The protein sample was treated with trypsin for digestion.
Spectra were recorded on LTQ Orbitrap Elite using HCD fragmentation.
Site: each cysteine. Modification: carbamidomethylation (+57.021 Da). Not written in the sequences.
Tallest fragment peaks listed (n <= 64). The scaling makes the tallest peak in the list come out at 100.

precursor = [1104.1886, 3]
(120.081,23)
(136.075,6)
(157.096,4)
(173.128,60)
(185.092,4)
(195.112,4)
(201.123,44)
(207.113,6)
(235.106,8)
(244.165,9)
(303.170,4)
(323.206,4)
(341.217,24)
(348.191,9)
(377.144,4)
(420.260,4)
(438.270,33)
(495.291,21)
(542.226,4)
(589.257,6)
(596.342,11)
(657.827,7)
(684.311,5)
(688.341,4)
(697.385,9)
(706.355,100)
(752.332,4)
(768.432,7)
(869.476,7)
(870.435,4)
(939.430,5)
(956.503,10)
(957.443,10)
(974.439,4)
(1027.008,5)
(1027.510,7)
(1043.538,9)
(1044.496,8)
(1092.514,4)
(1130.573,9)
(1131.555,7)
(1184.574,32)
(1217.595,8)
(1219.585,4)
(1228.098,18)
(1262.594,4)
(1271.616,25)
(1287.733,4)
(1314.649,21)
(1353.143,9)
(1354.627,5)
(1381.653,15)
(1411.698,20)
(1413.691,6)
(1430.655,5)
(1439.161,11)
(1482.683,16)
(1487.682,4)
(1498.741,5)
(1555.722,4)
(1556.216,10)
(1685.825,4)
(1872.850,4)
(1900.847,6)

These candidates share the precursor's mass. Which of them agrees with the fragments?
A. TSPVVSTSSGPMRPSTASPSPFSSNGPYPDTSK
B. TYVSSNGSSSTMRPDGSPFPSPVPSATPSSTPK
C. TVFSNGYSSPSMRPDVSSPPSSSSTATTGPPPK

Best fit: C
In terms of matched b and y ions, the counts are 1 for A, 2 for B and 27 for C.

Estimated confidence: secure, 99%
Identified fragments: 120.081 (imm F), 136.075 (imm Y), 157.096 (int. SP-CO), 173.128 (a2), 185.092 (int. SP), 195.112 (int. PP), 201.123 (b2), 207.113 (int. FS-CO), 235.106 (int. FS), 244.165 (y2), 323.206 (y3-H2O), 341.217 (y3), 348.191 (b3), 420.260 (y4-H2O), 438.270 (y4), 495.291 (y5), 589.257 (b6-NH3), 596.342 (y6), 657.827 (y14^2), 684.311 (int. PSMRPD), 697.385 (y7), 706.355 (y15^2), 752.332 (b7-NH3), 768.432 (y8), 869.476 (y9), 956.503 (y10), 1027.008 (y21^2), 1027.510 (y21^2+i), 1043.538 (y11), 1092.514 (y22^2), 1130.573 (y12), 1184.574 (y24^2), 1217.595 (y13), 1219.585 (y25-NH3^2), 1228.098 (y25^2), 1262.594 (y26-H2O^2), 1271.616 (y26^2), 1314.649 (y14), 1353.143 (y27^2), 1381.653 (y28^2), 1411.698 (y15), 1498.741 (y16), 1555.722 (y31^2), 1556.216 (y31^2+i)